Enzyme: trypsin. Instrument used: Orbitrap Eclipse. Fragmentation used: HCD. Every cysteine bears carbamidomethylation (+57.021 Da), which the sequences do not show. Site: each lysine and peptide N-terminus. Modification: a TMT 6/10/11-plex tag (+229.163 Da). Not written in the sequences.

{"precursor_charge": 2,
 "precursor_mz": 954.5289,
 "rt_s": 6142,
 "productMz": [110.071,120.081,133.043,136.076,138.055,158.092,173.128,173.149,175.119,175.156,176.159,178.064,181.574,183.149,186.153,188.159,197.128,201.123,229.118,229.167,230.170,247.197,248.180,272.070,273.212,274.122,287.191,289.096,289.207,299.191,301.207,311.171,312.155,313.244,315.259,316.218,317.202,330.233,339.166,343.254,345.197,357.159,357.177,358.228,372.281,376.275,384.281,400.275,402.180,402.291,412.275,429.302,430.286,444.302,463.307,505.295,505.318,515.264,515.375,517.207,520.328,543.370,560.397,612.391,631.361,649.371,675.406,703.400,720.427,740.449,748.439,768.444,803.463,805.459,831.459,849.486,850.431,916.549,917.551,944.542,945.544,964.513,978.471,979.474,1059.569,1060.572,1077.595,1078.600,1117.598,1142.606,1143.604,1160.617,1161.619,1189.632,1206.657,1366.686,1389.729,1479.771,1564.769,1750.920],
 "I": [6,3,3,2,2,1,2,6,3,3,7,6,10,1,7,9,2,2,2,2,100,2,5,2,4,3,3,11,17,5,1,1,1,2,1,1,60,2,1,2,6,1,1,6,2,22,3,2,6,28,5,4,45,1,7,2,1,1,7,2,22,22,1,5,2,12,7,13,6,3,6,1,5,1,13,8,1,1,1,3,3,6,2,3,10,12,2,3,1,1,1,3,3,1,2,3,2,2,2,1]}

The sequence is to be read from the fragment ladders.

With m/z 954.5289 and charge 2+, the precursor has a neutral mass of 1907.043 Da.

y series, read from the C-terminus, beginning at water plus a proton (19.018):
y1 376.275: +357.257 = K(+229.16)
y2 463.307: +87.032 = S
y3 520.328: +57.021 = G
y4 649.371: +129.043 = E
y5 748.439: +99.068 = V
y6 849.486: +101.047 = T
y7 964.513: +115.027 = D
y8 1077.595: +113.082 = L/I
Difference between MH+ and the last y ion: 830.46 = a gap (residues unknown)

Beginning at a proton (1.007), read the b ions from the N-terminus:
b1 317.202: +316.195 = S with the terminal +229.16
b2 430.286: +113.084 = L/I
b3 543.370: +113.084 = L/I
b4 703.400: +160.030 = C(+57.02)
b5 831.459: +128.059 = Q
b6 944.542: +113.083 = L/I
b7 1059.569: +115.027 = D
b8 1160.617: +101.048 = T

The matching peptide is SIICQIDTVEGSK; 1907.044 Da is its calculated mass. The masses do not tell L from I, so that choice is not read from the ladders.

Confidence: near certain
Peak labels:
* 133.04 = C(cam) immonium
* 173.13 = TV-CO internal
* 201.12 = TV internal
* 229.12 = ID internal
* 230.17 = tag ion
* 274.12 = IC internal
* 289.10 = CQ internal
* 289.21 = a1
* 317.20 = b1
* 357.18 = QID internal
* 376.28 = y1
* 402.18 = ICQ internal
* 402.29 = a2
* 412.28 = b2-H2O
* 430.29 = b2
* 463.31 = y2
* 515.26 = IICQ internal
* 515.38 = a3
* 517.21 = CQID internal
* 520.33 = y3
* 543.37 = b3
* 631.36 = y4-H2O
* 649.37 = y4
* 675.41 = a4
* 703.40 = b4
* 748.44 = y5
* 803.46 = a5
* 831.46 = b5
* 849.49 = y6
* 916.55 = a6
* 917.55 = a6 isotope
* 944.54 = b6
* 945.54 = b6 isotope
* 964.51 = y7
* 1059.57 = b7
* 1060.57 = y8-NH3
* 1077.60 = y8
* 1078.60 = y8 isotope
* 1142.61 = b8-H2O
* 1143.60 = b8-H2O isotope
* 1160.62 = b8
* 1161.62 = b8 isotope